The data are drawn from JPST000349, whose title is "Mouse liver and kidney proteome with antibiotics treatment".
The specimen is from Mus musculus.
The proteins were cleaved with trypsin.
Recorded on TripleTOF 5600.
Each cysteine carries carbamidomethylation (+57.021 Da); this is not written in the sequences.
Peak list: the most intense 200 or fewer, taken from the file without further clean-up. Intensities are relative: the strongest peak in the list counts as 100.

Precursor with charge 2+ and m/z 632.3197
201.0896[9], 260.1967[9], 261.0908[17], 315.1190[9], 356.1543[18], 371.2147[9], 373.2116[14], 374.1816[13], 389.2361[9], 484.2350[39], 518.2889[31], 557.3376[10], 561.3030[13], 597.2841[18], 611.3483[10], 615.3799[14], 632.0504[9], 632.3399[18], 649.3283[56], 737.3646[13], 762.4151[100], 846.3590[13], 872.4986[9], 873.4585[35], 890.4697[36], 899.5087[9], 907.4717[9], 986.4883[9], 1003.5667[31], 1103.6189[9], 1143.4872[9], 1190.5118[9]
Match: EMLQIMEEIK
Estimated confidence: very high
Not ruled out: none found
Chemical formula: C54H94N12O18S2
Calculated monoisotopic mass: 1262.6250 Da
Precursor error: -0.2 ppm
Matched intensity: 61%
Cleavages seen: 7 of 9
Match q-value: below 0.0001
Measured neutral mass: 1262.625 Da
Residues the ladder does not order: E1-M2, I9-K10
Ion assignments:
260.1967: y2
261.0908: b2
374.1816: b3
389.2361: y3
484.2350: b4-H2O
518.2889: y4
649.3283: y5
762.4151: y6
873.4585: y7-NH3
890.4697: y7
1003.5667: y8